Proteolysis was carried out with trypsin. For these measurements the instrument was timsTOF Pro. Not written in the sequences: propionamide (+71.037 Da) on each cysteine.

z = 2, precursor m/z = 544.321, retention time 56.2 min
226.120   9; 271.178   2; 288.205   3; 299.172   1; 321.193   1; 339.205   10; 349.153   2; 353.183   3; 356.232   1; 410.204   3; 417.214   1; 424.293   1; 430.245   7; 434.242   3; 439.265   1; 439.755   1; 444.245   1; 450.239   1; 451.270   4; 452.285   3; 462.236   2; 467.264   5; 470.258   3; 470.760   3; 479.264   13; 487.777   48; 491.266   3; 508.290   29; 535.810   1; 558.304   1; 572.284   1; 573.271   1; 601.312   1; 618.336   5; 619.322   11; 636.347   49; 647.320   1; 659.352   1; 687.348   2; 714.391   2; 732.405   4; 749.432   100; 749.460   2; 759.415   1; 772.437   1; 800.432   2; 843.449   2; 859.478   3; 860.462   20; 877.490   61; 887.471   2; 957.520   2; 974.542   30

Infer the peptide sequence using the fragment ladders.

The precursor ion at m/z 544.321 carries charge 2+, so its neutral mass is 1086.627 Da.

y ladder from the C-terminus, baseline water + proton = 19.018:
y2 288.205: +269.187 = tentatively L/I + R, order unknown
y3 451.270: +163.065 = Y
y4 508.290: +57.020 = G
y5 636.347: +128.057 = Q
y6 749.432: +113.085 = L/I
y7 877.490: +128.058 = Q
y8 974.542: +97.052 = P
End of the y ladder to MH+: 113.09 = L/I

b-ion series, N-terminus onward, starting at 1.007 (a proton):
b(n) 339.205: +338.198 = an unassigned stretch
b(n) 452.285: +113.080 = L/I
b(n) 800.432: +348.147 = an unassigned stretch
Spacing between the final b ion and MH+ minus water: 269.19 = tentatively L/I + R, order unknown

Partial sequence: LPQLQGY[269.187]. Mass does not tell L from I, so L stands for either.

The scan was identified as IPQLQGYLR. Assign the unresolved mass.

269.187: LR, 269.185 by calculation
The whole peptide comes to 1086.619 Da, against 1086.627 measured.

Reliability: 99%
Peak identities: 288.205: y2+, 451.270: y3+, 508.290: y4+, 636.347: y5+, 749.432: y6+, 877.490: y7+, 974.542: y8+, 487.777: y8++, 339.205: b3+, 452.285: b4+, 800.432: b7+, 271.178: y2-NH3+, 434.242: y3-NH3+, 491.266: y4-NH3+, 619.322: y5-NH3+, 732.405: y6-NH3+, 860.462: y7-NH3+, 957.520: y8-NH3+, 479.264: y8-NH3++, 321.193: b3-H2O+, 424.293: a4+, 772.437: a7+, 535.810: precursor-NH3++, 226.120: int. PQ, 299.172: int. LQG, 349.153: int. QGY, 462.236: int. LQGY, 467.264: int. PQLQ, 687.348: int. PQLQGY